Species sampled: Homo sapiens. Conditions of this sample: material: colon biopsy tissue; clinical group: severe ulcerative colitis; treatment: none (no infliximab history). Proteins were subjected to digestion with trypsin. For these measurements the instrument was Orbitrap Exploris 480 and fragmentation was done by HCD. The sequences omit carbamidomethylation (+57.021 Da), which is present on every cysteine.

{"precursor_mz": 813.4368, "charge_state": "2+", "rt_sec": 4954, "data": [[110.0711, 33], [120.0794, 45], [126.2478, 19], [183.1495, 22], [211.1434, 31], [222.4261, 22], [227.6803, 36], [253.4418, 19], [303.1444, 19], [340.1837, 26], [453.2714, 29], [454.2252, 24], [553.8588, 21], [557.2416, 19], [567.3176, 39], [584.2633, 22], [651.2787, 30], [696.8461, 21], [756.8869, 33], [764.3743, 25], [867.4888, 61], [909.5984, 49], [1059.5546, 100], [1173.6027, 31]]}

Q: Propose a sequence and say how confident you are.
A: LPLENPVVLNSFHF, confident

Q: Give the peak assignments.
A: 1059.55 y9+ | 120.08 immonium F | 567.32 b5+ | 110.07 immonium H | 756.89 y13++ | 211.14 b2+ | 1173.60 y10+ | 651.28 y5+ | 453.27 b4+ | 340.18 internal PLE | 764.37 y6+ | 454.23 internal PLEN | 183.15 a2+ | 303.14 y2+

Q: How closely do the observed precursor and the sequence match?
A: Using the theoretical m/z of 813.4379, one obtains an error of -1.4 ppm.

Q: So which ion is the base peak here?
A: The peak at m/z 1059.5546 is y9+: the last 9 residues (PVVLNSFHF), charge 1+.

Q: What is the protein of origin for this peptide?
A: C-C motif chemokine 15 (CCL15, Q16663), residues 36 to 49.